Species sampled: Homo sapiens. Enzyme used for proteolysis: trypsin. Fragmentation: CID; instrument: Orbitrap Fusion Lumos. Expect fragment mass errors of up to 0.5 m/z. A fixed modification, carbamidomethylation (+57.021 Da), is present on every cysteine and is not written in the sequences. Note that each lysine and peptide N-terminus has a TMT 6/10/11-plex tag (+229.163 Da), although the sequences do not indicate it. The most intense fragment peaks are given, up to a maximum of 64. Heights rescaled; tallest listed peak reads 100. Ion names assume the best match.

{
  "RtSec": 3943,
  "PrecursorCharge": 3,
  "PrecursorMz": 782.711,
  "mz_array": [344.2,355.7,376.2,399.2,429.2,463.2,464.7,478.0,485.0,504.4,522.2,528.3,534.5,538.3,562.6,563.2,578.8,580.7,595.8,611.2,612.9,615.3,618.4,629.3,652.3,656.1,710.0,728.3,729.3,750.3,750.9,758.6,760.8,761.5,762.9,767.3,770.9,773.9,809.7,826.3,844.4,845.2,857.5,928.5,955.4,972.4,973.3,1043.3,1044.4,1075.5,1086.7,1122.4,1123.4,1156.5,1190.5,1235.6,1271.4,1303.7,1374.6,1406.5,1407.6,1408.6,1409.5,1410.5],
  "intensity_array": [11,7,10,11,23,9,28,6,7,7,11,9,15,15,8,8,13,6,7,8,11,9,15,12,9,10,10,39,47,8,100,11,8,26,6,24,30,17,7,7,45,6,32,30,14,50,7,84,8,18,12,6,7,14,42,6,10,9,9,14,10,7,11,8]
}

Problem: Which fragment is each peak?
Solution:
y3 399.2
y5 615.3
y6 729.3
y7 844.4
y8 972.4
y9^2+ 522.2
y10 1156.5
y10^2+ 578.8
y11 1271.4
y12^2+ 710.0
b1 344.2
b4 629.3
b5 728.3
b6 857.5
b6^2+ 429.2
b7 928.5
b8 1075.5
b8^2+ 538.3
b9 1190.5
b9^2+ 595.8
b10 1303.7
b10^2+ 652.3
b11 1374.6
b18^2+ 1086.7
y7-H2O 826.3
y8-NH3 955.4
y4 or b3 528.3
b17^2+ or y9 1043.3
y7 13C 845.2
y8 13C 973.3

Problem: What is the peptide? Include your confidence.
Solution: NPSTVEAFDLAQS(+27.99)NSEHSR
Estimated probability: 85%